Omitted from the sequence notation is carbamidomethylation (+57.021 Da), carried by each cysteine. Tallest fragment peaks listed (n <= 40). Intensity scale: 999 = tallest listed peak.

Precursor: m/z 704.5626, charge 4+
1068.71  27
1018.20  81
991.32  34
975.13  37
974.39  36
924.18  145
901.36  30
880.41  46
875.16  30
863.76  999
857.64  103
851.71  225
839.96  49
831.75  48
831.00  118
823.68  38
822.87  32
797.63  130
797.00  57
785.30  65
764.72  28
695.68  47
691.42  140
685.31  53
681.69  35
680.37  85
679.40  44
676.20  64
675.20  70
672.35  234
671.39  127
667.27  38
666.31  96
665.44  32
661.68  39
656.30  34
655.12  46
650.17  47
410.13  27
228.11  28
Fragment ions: b2 (228.11), b14-H3PO4++ (685.31), y13++ (822.87), y23-H2O+++ or y7-NH3 (857.64), y23+++ (863.76), y14++ (880.41), y15++ (924.18), y16++ (974.39), y17++ (1018.20)
Candidate sequences:
#1 NLAKPGVTSTSDS[Phospho]EDEDDQEGEKKR (confidence 0.85)
#2 NLAKPGVTSTS[Phospho]DSEDEDDQEGEKKR (confidence 0.10)
The doubt is over which residue is modified.
Mods: phosphorylation on S13 | Calculated monoisotopic mass: 2814.2193 Da | Intensity explained: 42% | Cleavages seen: 6 of 24 | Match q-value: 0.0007 | Protein: PC4 and SFRS1-interacting protein (Psip1, Q99JF8) | Taxon: Mus musculus | Residues whose order the peaks leave open: N1-L2, A3-T8, S13-R25

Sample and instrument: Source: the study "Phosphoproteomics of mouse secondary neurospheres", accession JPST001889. In terms of species, the sample is from Mus musculus. Conditions of this sample: material: secondary neurospheres (neural stem cells). Cleaved with trypsin. For these measurements the instrument was LTQ Orbitrap. The fragment scans are low resolution (about ±0.5 m/z).